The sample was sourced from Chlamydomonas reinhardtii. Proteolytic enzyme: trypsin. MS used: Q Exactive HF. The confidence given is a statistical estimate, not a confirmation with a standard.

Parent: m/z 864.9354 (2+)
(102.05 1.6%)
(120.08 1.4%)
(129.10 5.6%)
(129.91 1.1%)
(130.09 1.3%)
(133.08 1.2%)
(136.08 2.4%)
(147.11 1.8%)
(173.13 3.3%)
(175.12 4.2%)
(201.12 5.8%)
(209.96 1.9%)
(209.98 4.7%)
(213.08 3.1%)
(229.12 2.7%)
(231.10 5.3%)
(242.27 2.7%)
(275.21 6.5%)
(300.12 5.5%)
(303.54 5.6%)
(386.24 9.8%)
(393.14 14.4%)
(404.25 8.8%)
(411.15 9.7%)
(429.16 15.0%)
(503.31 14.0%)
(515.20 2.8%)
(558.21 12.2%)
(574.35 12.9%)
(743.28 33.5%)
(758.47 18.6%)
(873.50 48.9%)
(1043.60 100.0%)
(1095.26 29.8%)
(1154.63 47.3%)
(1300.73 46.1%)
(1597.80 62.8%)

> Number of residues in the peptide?
Peptide length = 16 residues.

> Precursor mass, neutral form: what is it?
1727.856 Da, found by subtracting 1.00728 from the m/z and multiplying the difference by 2.

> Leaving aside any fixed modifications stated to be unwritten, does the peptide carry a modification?
Yes. Modification(s): cyclisation to pyroglutamate on the N-terminus.

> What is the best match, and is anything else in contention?
[Gln->pyro-Glu]-QSTEEQGLDLAAVEKK
Estimated probability: 99%

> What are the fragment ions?
102.05 (Imm-E), 129.10 (y1-H2O), 130.09 (y1-NH3), 147.11 (y1), 201.12 (int. LD-CO), 213.08 (int. TE-H2O), 229.12 (int. LD), 231.10 (int. TE), 275.21 (y2), 300.12 (b3), 386.24 (y3-H2O), 404.25 (y3), 411.15 (b4-H2O), 429.16 (b4), 503.31 (y4), 558.21 (b5), 574.35 (y5), 743.28 (b7), 758.47 (y7), 873.50 (y8), 1043.60 (y10), 1154.63 (y11-NH3)

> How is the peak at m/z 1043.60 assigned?
The peak at m/z 1043.60 is y10: the last 10 residues (GLDLAAVEKK), charge 1+.

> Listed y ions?
y1, y2, y3, y4, y5, y7, y8 and y10.